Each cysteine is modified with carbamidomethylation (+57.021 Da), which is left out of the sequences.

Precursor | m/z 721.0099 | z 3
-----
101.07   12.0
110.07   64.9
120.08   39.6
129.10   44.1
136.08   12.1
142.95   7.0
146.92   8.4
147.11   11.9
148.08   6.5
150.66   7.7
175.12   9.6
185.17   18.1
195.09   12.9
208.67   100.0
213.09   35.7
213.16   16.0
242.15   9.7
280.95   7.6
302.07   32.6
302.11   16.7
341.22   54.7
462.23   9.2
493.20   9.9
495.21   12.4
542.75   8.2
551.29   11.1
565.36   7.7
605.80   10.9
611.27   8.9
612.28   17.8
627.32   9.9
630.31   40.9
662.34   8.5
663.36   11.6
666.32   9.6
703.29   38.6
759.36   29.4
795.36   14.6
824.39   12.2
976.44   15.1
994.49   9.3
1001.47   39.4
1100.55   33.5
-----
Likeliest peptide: HGESLSVNLGDEKEDTAFGR
Probability correct: 0.90
Modified residues: none
Formula: C90H141N27O35
Calculated mass: 2160.0083 Da
Precursor mass error: -0.2 ppm
Cleavages seen: 9 of 19
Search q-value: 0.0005
Peaks accounted for: [(110.07, "immonium H"), (120.08, "immonium F"), (795.36, "y7"), (195.09, "b2"), (824.39, "b8"), (551.29, "y5"), (175.12, "y1"), (666.32, "y6"), (994.49, "b10"), (462.23, "y8^2"), (611.27, "b6")]

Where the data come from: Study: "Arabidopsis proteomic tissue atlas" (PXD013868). In terms of species, the sample is from Arabidopsis thaliana. Sample conditions: strain: Columbia-0; genotype: wild type. Protease: trypsin. Fragmentation by HCD; spectra measured on Q Exactive HF.